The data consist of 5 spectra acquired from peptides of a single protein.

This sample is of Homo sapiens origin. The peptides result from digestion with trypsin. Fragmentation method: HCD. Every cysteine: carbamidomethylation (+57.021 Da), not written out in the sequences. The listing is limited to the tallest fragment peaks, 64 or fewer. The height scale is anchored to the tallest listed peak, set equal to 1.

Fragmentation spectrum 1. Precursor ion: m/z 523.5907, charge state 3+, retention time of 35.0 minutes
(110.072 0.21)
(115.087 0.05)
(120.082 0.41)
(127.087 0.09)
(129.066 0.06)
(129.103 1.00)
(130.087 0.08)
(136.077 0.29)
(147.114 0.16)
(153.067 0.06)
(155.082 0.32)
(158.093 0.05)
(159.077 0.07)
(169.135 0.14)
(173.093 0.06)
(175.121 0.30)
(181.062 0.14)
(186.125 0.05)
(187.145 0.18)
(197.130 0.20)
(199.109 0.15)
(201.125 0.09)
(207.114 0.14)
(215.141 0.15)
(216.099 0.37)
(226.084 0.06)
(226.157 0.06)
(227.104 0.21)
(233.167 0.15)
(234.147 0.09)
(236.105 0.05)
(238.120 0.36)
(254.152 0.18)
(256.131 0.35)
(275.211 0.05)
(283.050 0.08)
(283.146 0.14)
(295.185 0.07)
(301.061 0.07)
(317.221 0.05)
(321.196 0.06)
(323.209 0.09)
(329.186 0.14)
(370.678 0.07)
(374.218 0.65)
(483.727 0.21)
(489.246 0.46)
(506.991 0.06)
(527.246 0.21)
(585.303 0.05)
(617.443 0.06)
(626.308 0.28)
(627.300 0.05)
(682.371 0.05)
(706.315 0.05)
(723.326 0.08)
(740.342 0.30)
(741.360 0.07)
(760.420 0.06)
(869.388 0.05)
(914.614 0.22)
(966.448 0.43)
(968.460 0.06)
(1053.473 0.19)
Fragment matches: {"175.121": "y(1) +R", "374.218": "y(3) +QA", "489.246": "y(4) +D", "626.308": "y(5) +H", "740.342": "y(6) +N", "370.678": "y(6)^2+", "869.388": "y(7) +E", "966.448": "y(8) +P", "483.727": "y(8)^2+", "1053.473": "y(9) +S", "527.246": "y(9)^2+", "155.082": "b(2) +PG", "256.131": "b(3) +T", "158.093": "y(1)-17", "723.326": "y(6)-17", "238.120": "b(3)-18", "585.303": "b(6)-18", "682.371": "b(7)-18", "127.087": "a(2)", "159.077": "internal GT", "187.145": "internal TL-28", "197.130": "internal TL-18", "199.109": "internal PE-28", "215.141": "internal TL", "227.104": "internal PE", "110.072": "immonium H", "120.082": "immonium F"}
Putative IDs:
  PGTLFSPENHDQAR: 99%

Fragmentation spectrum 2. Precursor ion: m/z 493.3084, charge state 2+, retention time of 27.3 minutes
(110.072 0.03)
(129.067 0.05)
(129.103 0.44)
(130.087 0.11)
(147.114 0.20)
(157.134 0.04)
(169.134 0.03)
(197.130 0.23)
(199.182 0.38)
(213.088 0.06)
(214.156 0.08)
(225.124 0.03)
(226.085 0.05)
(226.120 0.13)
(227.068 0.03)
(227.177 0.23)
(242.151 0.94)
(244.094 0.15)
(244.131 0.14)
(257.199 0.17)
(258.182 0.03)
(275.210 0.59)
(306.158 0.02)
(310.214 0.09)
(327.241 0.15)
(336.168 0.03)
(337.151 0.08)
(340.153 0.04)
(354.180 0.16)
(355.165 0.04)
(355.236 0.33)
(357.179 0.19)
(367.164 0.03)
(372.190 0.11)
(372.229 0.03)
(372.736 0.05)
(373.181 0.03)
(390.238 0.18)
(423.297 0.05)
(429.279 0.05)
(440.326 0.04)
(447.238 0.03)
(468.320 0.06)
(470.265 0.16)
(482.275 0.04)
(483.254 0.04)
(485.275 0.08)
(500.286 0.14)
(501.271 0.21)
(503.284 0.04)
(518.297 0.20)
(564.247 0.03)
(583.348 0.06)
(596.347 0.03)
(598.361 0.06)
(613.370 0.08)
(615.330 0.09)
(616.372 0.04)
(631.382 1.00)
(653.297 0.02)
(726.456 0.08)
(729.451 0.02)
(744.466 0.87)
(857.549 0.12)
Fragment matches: {"147.114": "y(1) +K", "275.210": "y(2) +K", "390.238": "y(3) +D", "518.297": "y(4) +Q", "631.382": "y(5) +L", "744.466": "y(6) +L", "372.736": "y(6)^2+", "857.549": "y(7) +I", "429.279": "y(7)^2+", "129.067": "b(2) +GA", "242.151": "b(3) +I", "355.236": "b(4) +L", "468.320": "b(5) +L", "129.103": "y(1)-18", "130.087": "y(1)-17", "257.199": "y(2)-18", "258.182": "y(2)-17", "372.229": "y(3)-18", "500.286": "y(4)-18", "501.271": "y(4)-17", "613.370": "y(5)-18", "726.456": "y(6)-18", "214.156": "a(3)", "327.241": "a(4)", "440.326": "a(5)", "199.182": "internal IL-28", "227.177": "internal IL", "244.094": "internal QD", "244.131": "internal DK", "357.179": "internal LQD", "372.190": "internal QDK", "470.265": "internal LLQD", "485.275": "internal LQDK"}
Putative IDs:
  GAILLQDKK: 99%

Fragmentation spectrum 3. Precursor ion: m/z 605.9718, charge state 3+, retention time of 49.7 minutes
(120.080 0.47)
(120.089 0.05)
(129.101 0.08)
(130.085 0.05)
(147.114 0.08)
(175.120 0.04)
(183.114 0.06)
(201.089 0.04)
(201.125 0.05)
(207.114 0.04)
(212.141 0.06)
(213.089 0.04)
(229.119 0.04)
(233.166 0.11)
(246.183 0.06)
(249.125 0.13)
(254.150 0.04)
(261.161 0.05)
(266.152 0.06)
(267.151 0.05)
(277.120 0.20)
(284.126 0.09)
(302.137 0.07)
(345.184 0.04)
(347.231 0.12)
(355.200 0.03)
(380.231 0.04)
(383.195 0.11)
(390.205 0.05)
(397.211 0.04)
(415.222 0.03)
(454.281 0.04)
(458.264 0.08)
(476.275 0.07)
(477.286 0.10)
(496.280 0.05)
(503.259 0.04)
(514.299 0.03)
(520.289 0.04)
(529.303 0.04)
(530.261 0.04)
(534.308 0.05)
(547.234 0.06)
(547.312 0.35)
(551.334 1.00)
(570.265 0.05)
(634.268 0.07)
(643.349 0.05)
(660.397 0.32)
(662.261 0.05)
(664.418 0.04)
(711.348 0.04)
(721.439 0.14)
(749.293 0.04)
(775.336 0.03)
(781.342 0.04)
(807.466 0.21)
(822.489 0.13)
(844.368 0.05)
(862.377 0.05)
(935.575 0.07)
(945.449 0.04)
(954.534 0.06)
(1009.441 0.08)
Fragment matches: {"147.114": "y(1) +K", "246.183": "y(2) +V", "347.231": "y(3) +T", "476.275": "y(4) +E", "547.312": "y(5) +A", "660.397": "y(6) +L", "807.466": "y(7) +F", "954.534": "y(8) +F", "229.119": "b(2) +LD", "862.377": "b(7)", "1009.441": "b(8) +F", "129.101": "y(1)-18", "130.085": "y(1)-17", "458.264": "y(4)-18", "529.303": "y(5)-18", "711.348": "b(6)-64", "844.368": "b(7)-18", "945.449": "b(8)-64", "201.125": "a(2)", "284.126": "internal AET-18", "302.137": "internal AET", "415.222": "internal LAET", "547.234": "internal NRM[Oxidation]E", "120.080": "immonium F"}
Putative IDs:
  LDNRM[Oxidation]ESFFLAETVK: 99%

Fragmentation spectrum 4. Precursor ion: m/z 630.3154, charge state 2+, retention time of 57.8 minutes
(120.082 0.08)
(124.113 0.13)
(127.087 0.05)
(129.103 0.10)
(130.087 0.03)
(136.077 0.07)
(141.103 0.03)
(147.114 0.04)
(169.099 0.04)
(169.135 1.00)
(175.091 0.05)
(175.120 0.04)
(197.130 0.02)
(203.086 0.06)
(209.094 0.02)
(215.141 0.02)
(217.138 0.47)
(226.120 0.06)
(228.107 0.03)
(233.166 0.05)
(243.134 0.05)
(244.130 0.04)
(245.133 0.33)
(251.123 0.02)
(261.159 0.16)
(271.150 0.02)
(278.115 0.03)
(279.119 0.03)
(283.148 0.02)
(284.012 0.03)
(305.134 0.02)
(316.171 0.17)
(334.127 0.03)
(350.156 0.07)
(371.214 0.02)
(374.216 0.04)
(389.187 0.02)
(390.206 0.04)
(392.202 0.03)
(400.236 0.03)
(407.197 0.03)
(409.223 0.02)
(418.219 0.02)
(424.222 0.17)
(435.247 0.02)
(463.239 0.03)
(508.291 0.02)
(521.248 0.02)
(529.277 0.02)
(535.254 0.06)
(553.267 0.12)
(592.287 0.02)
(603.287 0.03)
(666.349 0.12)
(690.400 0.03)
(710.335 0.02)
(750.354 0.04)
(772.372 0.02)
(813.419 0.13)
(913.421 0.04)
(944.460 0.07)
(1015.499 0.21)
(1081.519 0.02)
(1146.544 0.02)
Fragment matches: {"147.114": "y(1) +K", "261.159": "y(2) +N", "424.222": "y(3) +Y", "553.267": "y(4) +E", "666.349": "y(5) +L", "813.419": "y(6) +F", "944.460": "y(7) +M", "1015.499": "y(8) +A", "1146.544": "y(9) +M", "245.133": "b(2) +LM", "316.171": "b(3) +A", "129.103": "y(1)-18", "130.087": "y(1)-17", "244.130": "y(2)-17", "407.197": "y(3)-17", "535.254": "y(4)-18", "217.138": "a(2)", "175.091": "internal MA-28", "203.086": "internal MA", "215.141": "internal LE-28", "243.134": "internal LE", "251.123": "internal MF-28", "278.115": "internal YN", "279.119": "internal MF", "334.127": "internal MAM", "350.156": "internal AMF", "390.206": "internal FLE", "392.202": "internal MFL", "463.239": "internal AMFL", "521.248": "internal MFLE", "120.082": "immonium F", "136.077": "immonium Y"}
Putative IDs:
  LMAMFLEYNK: 99%

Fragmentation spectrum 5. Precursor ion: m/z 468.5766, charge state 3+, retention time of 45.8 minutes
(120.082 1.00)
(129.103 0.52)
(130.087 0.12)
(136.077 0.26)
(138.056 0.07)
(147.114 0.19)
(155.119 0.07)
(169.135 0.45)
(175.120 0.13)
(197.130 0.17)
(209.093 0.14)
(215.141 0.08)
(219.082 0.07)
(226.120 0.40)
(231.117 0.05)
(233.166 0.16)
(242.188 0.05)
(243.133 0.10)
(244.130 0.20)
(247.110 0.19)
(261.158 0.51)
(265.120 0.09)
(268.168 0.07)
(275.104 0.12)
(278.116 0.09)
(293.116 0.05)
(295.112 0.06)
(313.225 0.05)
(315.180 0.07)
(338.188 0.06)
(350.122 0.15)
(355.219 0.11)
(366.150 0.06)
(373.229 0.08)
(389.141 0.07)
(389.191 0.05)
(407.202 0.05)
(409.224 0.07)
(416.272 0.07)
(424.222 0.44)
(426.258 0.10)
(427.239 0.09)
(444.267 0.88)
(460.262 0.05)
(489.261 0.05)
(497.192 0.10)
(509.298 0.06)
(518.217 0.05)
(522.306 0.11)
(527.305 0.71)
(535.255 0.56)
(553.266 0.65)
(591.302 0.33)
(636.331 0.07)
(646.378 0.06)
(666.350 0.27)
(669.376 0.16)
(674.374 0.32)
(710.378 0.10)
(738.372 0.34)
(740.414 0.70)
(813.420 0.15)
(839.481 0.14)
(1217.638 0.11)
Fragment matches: {"147.114": "y(1) +K", "261.158": "y(2) +N", "424.222": "y(3) +Y", "553.266": "y(4) +E", "666.350": "y(5) +L", "813.420": "y(6) +F", "242.188": "b(2) +KL", "373.229": "b(3) +M", "444.267": "b(4) +A", "591.302": "b(5) +M[Oxidation]", "738.372": "b(6) +F", "129.103": "y(1)-18", "130.087": "y(1)-17", "244.130": "y(2)-17", "535.255": "y(4)-18", "355.219": "b(3)-18", "426.258": "b(4)-18", "427.239": "b(4)-17", "527.305": "b(5)-64", "674.374": "b(6)-64", "416.272": "a(4)", "710.378": "a(6)", "219.082": "internal AM[Oxidation]", "265.120": "internal EY-28", "275.104": "internal EY-18", "278.116": "internal YN", "293.116": "internal EY", "295.112": "internal M[Oxidation]F", "350.122": "internal MAM[Oxidation]", "366.150": "internal AM[Oxidation]F", "497.192": "internal MAM[Oxidation]F", "120.082": "immonium F", "136.077": "immonium Y"}
Putative IDs:
  KLMAM[Oxidation]FLEYNK: 99%

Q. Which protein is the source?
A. ER degradation-enhancing alpha-mannosidase-like protein 2 (EDEM2, Q9BV94).

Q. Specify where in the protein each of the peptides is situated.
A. GAILLQDKK (267-275), KLMAMFLEYNK (275-285), LMAMFLEYNK (276-285), LDNRMESFFLAETVK (421-435), PGTLFSPENHDQAR (531-544).

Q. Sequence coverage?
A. The covered part amounts to 48 of 578 residues (8%).